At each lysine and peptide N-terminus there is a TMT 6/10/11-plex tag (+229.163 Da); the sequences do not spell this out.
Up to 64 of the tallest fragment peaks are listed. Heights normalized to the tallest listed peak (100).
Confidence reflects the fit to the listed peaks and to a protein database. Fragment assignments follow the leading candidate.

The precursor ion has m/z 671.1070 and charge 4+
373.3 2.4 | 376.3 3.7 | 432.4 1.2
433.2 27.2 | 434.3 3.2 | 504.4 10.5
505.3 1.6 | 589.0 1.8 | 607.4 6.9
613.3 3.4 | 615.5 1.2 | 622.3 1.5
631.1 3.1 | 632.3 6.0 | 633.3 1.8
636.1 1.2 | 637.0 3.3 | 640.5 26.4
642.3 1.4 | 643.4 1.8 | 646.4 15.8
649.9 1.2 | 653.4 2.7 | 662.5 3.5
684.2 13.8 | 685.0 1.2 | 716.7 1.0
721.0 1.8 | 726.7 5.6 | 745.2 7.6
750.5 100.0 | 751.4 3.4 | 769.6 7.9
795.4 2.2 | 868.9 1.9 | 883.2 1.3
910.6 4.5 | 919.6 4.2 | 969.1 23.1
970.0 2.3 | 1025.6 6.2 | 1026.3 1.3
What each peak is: 376.3 [y(1)], 433.2 [y(2)], 504.4 [y(3)], 632.3 [y(4)], 745.2 [y(5)], 373.3 [y(5) 2+], 795.4 [b(12) 2+], 919.6 [b(14) 2+], 969.1 [b(15) 2+], 1025.6 [b(16) 2+], 750.5 [b(18) 3+], 910.6 [b(14)-H2O 2+], 434.3 [y(2) M+1], 505.3 [y(3) M+1], 633.3 [y(4) M+1]
Interpretation: DGDVDQGFREQLM[Oxidation]TVLQAGK
Confidence: strong, 90%
Monoisotopic mass: 2680.3896 Da; Precursor mass error: +3.5 ppm; Bond coverage: 7 of 19; Source protein: Myb-binding protein 1A (MYBBP1A, Q9BQG0); Measured neutral mass: 2680.399 Da; Order taken from the database: D1-L12, M13-T14

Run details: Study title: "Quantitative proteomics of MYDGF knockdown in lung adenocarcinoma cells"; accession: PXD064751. Taxon: Homo sapiens. Proteins were proteolysed with trypsin. Precursors were fragmented using CID; instrument: Orbitrap Fusion Lumos. Fragment m/z values are accurate only to about 0.5.